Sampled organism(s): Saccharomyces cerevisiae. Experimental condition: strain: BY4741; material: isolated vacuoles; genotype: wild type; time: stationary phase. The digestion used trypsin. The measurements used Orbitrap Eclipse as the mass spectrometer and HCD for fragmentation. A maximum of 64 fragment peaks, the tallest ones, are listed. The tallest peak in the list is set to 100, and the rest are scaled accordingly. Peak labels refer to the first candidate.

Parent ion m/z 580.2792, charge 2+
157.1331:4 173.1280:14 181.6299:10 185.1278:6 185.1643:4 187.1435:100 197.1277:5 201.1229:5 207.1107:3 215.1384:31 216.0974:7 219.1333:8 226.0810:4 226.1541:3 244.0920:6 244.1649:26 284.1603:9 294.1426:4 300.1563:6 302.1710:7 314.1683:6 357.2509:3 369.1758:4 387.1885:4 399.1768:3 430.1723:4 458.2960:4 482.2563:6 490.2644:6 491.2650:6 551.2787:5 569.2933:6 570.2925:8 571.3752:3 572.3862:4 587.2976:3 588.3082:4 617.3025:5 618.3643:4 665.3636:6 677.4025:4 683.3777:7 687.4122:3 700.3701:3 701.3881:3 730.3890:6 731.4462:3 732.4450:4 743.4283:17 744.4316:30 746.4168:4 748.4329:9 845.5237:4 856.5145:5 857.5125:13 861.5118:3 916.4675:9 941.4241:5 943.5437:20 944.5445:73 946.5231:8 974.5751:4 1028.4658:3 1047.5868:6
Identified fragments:
* 219.1333 = y2 +SL
* 617.3025 = y6
* 730.3890 = y7 +I
* 916.4675 = y8 +W
* 244.0920 = b2 +NE
* 430.1723 = b3 +W
* 369.1758 = b6(2+) +IHG
* 941.4241 = b8 +GF
* 1028.4658 = b9 +S
* 201.1229 = y2-18
* 300.1563 = y6-18(2+)
* 226.0810 = b2-18
* 216.0974 = a2
ID: NEWIHGGFSL, probability 0.85
Modifications: none
Elemental formula: C54H74N14O15
Precursor mass error: -1.7 ppm
Explained intensity: 12%
Protein match: Carboxypeptidase Y (PRC1, P00729)
Protein positions: 523-532
Observed mass: 1158.544 Da